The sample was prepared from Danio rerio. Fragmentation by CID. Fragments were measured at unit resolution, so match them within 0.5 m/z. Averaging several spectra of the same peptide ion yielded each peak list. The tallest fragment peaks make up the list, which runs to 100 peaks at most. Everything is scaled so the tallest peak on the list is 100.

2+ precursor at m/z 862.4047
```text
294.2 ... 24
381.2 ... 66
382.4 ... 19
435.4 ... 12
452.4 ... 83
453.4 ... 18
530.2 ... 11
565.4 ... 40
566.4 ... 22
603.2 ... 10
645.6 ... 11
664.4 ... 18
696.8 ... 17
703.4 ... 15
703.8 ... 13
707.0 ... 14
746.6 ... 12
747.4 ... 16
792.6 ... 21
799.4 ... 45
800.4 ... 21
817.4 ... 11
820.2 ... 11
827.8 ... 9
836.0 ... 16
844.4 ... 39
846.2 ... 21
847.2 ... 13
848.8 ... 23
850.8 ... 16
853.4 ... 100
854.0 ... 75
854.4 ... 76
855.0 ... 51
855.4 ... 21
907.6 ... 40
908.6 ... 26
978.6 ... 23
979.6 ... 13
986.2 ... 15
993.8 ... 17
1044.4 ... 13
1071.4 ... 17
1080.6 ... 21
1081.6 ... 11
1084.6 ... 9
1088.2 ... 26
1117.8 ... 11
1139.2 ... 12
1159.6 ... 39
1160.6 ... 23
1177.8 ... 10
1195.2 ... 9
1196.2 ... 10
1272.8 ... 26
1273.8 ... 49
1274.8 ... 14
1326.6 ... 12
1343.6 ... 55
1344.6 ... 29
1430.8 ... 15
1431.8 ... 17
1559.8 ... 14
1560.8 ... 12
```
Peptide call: E[Glu->pyro-Glu]TTDTDTADQVIASFK
Confidence: 99%
Modified residues: cyclisation to pyroglutamate on E1 | Calculated mass: 1722.7948 Da
Annotated peaks: y_2 294.2, y_3 381.2, y_3 M+1 382.4, y_4 452.4, y_4 M+1 453.4, b_5 530.2, y_5 565.4, y_6 664.4, b_7 746.6, y_7 792.6, b_8-H2O 799.4, b_8-H2O M+1 800.4, b_8 817.4, prec-H2O^2 853.4, y_8 907.6, y_8 M+1 908.6, y_9 978.6, y_9 M+1 979.6, b_11 1159.6, b_11 M+1 1160.6, b_12 1272.8, b_13-NH3 1326.6, b_13 1343.6, b_13 M+1 1344.6, b_14 1430.8, b_15-H2O 1559.8, b_15-H2O M+1 1560.8